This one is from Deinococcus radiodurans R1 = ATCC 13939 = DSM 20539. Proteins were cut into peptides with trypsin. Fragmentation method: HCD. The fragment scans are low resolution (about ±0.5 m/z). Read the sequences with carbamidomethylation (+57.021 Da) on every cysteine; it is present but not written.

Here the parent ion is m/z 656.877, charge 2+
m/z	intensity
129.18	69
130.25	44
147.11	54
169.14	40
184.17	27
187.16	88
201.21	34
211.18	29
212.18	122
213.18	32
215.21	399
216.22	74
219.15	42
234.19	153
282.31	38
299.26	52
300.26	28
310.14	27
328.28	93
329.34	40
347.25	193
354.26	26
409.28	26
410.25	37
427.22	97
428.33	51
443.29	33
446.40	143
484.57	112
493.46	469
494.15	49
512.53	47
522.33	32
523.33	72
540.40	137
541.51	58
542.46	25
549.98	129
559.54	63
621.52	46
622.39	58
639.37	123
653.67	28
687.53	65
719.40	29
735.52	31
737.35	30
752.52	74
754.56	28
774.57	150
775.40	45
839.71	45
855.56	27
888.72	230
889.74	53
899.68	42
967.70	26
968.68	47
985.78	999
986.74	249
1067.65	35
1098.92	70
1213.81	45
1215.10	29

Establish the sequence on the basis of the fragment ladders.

The neutral mass is 1311.739 Da for the 2+ precursor at m/z 656.877.

y series | from C-terminus | start H2O + H+ (19.018):
y1 147.11: +128.09 = K/Q
y2 234.19: +87.08 = S
y3 347.25: +113.06 = L/I
y4 446.40: +99.15 = V
y5 559.54: +113.14 = L/I
y6 687.53: +127.99 = K/Q
y7 774.57: +87.04 = S
y8 888.72: +114.15 = N
y9 985.78: +97.06 = P
y11 1213.81: +228.03 = a gap that could be D + L/I, or E + V, or M + P, or N + N
Step from the final y ion to the whole peptide (MH+): 98.94 = V

b ladder (N-terminus first), start = proton (1.007):
b2 215.21: +214.20 = a gap that could be D + V, or L/I + T
b3 328.28: +113.07 = L/I
b? 754.56: +426.28 = a stretch that the mass alone does not identify

From b 215.21, y 1213.81 and the neutral mass: 115.27 = D

For the matched peptide, VDLPNSQIVLSK, the calculated mass is 1311.740 Da. Note that the steps do not separate L from I or K from Q.

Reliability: very high, 99%
Peak labels: y1-H2O 129.18, y1 147.11, a2 187.16, b2 215.21, y2 234.19, b3 328.28, y3 347.25, y4 446.40, y9-H2O++ 484.57, y9++ 493.46, b5-NH3 522.33, y10++ 549.98, y5 559.54, y6 687.53, b7-NH3 737.35, b7 754.56, y7 774.57, y7 13C 775.40, y8 888.72, y8 13C 889.74, y9-H2O 967.70, y9-NH3 968.68, y9 985.78, y9 13C 986.74, y11 1213.81